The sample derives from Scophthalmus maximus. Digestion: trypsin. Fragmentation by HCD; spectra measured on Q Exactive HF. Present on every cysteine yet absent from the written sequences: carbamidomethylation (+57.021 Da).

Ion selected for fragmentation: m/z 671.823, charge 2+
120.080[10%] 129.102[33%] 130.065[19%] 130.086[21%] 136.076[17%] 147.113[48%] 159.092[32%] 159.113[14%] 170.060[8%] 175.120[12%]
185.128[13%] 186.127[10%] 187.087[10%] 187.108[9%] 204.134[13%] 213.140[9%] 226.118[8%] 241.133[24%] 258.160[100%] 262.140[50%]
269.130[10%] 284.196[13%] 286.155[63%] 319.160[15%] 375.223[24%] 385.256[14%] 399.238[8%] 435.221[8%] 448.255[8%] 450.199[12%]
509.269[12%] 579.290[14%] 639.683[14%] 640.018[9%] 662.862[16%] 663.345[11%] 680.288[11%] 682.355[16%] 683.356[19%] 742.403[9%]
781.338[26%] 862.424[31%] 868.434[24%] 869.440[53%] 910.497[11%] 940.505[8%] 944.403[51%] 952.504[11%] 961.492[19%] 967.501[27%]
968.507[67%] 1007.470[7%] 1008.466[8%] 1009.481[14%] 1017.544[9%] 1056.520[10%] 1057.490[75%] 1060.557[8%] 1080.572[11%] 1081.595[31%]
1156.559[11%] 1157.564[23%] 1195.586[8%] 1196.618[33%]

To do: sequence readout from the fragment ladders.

The neutral mass calculated from the precursor m/z 671.823 and charge 2+ is 1341.631 Da.

y series, reading in from the C-terminus, initial value water plus a proton (19.018):
y1 147.113: +128.095 = K
y2 204.134: +57.021 = G
y3 319.160: +115.026 = a gap consistent with D
y4 450.199: +131.039 = M
y6 680.288: +230.089 = a gap that fits E + T, or M + V (order open)
y7 781.338: +101.050 = T
y8 944.403: +163.065 = Y
y9 1057.490: +113.087 = L/I
y10 1156.559: +99.069 = V
How far from the last y ion to MH+? 186.08 = W

From the N-terminus, the b series, with one proton (1.007) as its origin:
b2 286.155: +285.148 = a gap that fits E + R, or V + W (order open)
b3 399.238: +113.083 = L/I
b5 663.345: +264.107 = a gap that fits T + Y (order open)

Sequence with mass gaps: WVLYT<230.089>M<115.026>GK. Leu and Ile weigh the same, so both are written L.

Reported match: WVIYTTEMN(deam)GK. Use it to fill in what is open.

Gap 230.089 -> TE (230.090)
Gap 115.026 -> N(deam) (115.027)
Peptide mass: 1341.627 Da (calculated).

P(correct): 99%
Annotated peaks: 258.160 (a2+), 1057.490 (y9+), 286.155 (b2+), 944.403 (y8+), 147.113 (y1+), 129.102 (y1-H2O+), 159.092 (immonium W), 781.338 (y7+), 130.086 (y1-NH3+), 136.076 (immonium Y), 319.160 (y3+), 204.134 (y2+), 450.199 (y4+), 663.345 (b5+), 680.288 (y6+), 1156.559 (y10+), 187.108 (y2-NH3+), 399.238 (b3+)